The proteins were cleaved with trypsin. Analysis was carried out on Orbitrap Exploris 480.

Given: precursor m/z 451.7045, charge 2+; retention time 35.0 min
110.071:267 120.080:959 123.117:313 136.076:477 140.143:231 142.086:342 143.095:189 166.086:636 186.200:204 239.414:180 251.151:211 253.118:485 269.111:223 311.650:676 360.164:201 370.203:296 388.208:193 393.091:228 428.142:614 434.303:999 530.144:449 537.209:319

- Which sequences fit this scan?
  #1 HLHC[Methylthio]ISF (98%)

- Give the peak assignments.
  110.071	imm H
120.080	imm F
166.086	y1
251.151	b2
253.118	y2
269.111	b4++
360.164	b6-H2O++
370.203	b3-H2O
388.208	b3
537.209	b4

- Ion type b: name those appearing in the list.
  b2, b3 and b4.